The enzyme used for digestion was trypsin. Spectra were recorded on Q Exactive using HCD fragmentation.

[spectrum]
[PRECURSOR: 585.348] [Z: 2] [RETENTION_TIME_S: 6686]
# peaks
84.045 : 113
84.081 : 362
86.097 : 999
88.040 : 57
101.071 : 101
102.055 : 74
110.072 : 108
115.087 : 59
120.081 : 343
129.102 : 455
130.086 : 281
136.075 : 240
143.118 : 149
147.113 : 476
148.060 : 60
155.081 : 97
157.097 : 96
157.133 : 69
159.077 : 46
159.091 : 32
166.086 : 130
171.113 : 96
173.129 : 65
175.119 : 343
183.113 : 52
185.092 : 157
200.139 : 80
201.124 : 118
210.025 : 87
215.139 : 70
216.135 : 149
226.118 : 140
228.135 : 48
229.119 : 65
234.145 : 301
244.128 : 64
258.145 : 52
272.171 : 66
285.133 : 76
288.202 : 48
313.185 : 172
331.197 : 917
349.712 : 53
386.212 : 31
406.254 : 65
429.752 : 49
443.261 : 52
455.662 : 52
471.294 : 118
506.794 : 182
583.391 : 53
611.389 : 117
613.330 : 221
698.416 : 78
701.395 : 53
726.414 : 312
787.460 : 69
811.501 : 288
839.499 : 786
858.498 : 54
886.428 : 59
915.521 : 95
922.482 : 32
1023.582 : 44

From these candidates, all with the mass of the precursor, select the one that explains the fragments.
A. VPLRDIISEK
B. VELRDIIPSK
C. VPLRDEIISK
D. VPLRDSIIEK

Candidate B, VELRDIIPSK. Series b and y, matched ions: 2 for A, 9 for B, 3 for C and 2 for D.

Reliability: 0.99
Fragment assignments:
84.045: immonium E-H2O
84.081: immonium K-NH3
86.097: immonium L/I
88.040: immonium D
102.055: immonium E
129.102: y1-H2O
130.086: y1-NH3
147.113: y1
157.097: int PS-CO
185.092: int PS
201.124: a2
216.135: y2-H2O
229.119: b2
234.145: y2
313.185: y3-H2O
331.197: y3
471.294: y8^2+
613.330: b5
698.416: a6
726.414: b6
811.501: a7
839.499: b7
1023.582: b9